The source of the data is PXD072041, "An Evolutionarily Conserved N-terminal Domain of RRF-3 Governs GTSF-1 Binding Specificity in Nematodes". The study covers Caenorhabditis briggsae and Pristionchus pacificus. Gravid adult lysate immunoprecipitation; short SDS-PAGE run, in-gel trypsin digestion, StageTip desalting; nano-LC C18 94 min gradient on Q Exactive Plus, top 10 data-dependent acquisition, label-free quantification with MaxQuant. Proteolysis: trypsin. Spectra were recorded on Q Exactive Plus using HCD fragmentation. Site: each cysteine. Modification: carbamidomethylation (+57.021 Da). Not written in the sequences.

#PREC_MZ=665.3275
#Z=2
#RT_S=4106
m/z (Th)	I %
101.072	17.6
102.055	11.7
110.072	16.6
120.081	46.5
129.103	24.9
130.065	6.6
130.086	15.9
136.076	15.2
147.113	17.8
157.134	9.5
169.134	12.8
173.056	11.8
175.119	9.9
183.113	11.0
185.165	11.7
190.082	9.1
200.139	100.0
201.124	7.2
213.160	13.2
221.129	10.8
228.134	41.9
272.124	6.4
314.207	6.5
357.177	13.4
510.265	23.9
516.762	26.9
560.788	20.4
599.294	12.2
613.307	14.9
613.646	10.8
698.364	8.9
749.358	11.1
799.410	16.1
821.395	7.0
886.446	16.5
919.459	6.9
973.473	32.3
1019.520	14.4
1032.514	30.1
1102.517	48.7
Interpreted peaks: 175.119 [y1 +R] | 599.294 [y4 +FNY] | 698.364 [y5 +V] | 799.410 [y6 +T] | 886.446 [y7 +S] | 973.473 [y8 +S] | 1102.517 [y9 +E] | 228.134 [b2 +NI] | 357.177 [b3 +E] | 200.139 [a2] | 183.113 [int. TV-H2O] | 201.124 [int. TV] | 102.055 [immonium E] | 120.081 [immonium F] | 136.076 [immonium Y]
Match: NIESSTVFNYR [secure, 99%]
Modified residues: none | Molecular formula: C58H88N16O20 | Intensity explained: 52% | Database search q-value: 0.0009 | Neutral mass: 1328.640 Da